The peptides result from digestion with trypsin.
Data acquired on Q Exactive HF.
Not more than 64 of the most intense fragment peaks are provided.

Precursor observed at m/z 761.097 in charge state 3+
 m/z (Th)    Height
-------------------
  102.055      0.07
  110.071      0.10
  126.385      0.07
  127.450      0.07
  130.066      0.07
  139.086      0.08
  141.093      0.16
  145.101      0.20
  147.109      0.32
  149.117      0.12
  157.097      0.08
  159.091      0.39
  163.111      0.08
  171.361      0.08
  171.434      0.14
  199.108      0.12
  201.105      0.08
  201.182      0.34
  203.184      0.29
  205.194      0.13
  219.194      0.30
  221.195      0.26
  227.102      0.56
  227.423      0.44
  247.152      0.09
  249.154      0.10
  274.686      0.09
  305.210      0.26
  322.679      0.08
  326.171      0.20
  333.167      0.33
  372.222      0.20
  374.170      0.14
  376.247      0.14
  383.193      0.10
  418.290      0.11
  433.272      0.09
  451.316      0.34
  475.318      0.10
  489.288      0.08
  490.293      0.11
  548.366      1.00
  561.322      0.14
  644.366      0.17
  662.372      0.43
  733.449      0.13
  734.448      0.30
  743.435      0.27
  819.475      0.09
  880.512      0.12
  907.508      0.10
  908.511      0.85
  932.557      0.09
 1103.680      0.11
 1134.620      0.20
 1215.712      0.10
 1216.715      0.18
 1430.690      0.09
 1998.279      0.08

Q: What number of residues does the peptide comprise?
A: The peptide has 17 residues.

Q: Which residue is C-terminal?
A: Lysine (K).

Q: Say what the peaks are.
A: 102.055 is immonium E, 159.091 is immonium W, 274.686 is y2++, 305.210 is cleaved tag, 326.171 is internal PEV, 374.170 is internal FPE, 376.247 is b1, 383.193 is internal PEVG, 433.272 is b2, 451.316 is y1, 490.293 is b3, 548.366 is y2, 561.322 is b4, 644.366 is b5-H2O, 662.372 is b5, 734.448 is y3, 743.435 is b6-H2O, 880.512 is a7, 908.511 is b7, 1134.620 is b9

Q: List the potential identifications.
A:
1. (+304.21)-AGGATVFPEVGASVWPK(+304.21): almost certain, 99%